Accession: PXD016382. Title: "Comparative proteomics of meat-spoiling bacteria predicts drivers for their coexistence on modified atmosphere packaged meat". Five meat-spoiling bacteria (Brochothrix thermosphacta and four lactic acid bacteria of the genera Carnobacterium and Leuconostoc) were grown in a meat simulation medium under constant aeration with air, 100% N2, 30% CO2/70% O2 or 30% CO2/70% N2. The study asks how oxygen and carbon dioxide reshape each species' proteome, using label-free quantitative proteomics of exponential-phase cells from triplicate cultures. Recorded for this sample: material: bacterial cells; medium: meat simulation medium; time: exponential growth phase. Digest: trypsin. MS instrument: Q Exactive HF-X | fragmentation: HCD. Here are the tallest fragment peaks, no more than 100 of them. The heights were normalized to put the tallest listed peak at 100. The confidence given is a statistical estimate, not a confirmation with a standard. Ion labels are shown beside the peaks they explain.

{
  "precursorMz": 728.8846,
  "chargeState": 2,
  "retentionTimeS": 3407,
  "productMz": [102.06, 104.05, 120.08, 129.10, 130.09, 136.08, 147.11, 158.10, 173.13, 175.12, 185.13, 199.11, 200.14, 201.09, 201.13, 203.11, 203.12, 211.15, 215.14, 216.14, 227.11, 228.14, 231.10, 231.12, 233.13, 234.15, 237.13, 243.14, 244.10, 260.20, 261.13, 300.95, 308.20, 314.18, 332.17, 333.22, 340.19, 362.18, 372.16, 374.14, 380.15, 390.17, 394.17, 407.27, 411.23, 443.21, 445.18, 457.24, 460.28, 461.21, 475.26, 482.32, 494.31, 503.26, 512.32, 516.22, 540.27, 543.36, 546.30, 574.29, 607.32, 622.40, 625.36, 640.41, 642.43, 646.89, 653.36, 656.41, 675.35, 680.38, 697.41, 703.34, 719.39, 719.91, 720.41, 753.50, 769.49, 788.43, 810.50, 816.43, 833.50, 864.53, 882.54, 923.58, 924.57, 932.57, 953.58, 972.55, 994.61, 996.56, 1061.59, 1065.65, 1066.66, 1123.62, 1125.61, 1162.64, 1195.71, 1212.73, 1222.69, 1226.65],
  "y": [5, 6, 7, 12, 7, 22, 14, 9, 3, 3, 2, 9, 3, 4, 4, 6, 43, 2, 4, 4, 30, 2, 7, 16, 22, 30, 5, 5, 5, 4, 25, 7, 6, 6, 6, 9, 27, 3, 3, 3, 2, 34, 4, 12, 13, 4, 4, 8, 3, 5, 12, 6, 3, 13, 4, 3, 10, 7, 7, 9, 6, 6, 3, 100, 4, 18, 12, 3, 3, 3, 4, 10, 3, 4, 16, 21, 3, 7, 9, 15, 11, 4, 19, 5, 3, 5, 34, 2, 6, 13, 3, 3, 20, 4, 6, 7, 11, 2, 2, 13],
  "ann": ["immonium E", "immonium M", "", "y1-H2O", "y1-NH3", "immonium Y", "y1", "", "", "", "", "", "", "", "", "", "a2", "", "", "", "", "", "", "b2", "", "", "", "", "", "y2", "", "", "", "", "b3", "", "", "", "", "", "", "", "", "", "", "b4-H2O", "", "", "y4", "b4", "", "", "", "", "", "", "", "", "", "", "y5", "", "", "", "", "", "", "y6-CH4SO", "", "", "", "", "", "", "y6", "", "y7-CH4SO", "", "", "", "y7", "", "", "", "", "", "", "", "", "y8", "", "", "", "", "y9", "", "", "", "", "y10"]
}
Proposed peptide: MVTEYLLM(+15.99)EAIK - confident, 99%
Modifications: oxidation on M8
Chemical formula: C65H109N13O20S2
Precursor error: +13.3 ppm
Cleavages seen: 9 of 11
Order taken from the database: M1-V2, E9-A10
Likely also present: YPELAELPPLVSK, 2+, precursor 728.42. Ions: y2 234.15, b2 261.13, y3 333.22, b3 390.17, b4 503.26, y5 543.36, b5 574.29, y6 640.41, b6 703.34, y7 753.50, b7 816.43, y8 882.54, y9 953.58, y10 1066.66, b10 1123.62, y11 1195.71, b11 1222.69